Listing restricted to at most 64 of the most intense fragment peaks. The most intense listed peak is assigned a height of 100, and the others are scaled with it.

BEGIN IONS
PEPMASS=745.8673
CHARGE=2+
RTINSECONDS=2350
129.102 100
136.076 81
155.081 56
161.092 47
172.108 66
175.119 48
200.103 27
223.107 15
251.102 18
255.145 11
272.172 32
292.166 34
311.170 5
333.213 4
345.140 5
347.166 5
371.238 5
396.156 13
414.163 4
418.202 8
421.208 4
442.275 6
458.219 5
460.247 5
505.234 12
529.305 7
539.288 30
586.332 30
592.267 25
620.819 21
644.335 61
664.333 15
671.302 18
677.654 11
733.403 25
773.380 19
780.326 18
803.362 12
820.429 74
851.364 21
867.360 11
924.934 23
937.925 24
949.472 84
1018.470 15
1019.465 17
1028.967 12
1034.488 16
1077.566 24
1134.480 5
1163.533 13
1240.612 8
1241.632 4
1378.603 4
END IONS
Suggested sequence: YSYKESFGSAVPR, probability 0.99
PTMs: none | Monoisotopic mass: 1489.7201 Da | Precursor error: -0.1 ppm | Explained intensity: 47% | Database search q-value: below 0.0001 | Neutral mass: 1489.720 Da
Peak identities:
949.472	y9
136.076	immonium Y
820.429	y8
175.119	y1
292.166	int. YK
272.172	y2
586.332	y6
539.288	y10²⁺
733.403	y7
1077.566	y10
620.819	y11²⁺
251.102	b2
671.302	b5
664.333	y12²⁺
223.107	a2
396.156	b3-H2O
255.145	y2-NH3
529.305	y5
442.275	y4
371.238	y3
421.208	int. YKE
414.163	b3

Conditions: Taxon: Mus musculus. Sample details: material: nuclear extract; extract: GFP-trap immunoprecipitate. Enzymatic digestion was performed using trypsin. Spectra from Q Exactive HF-X, fragmentation method HCD.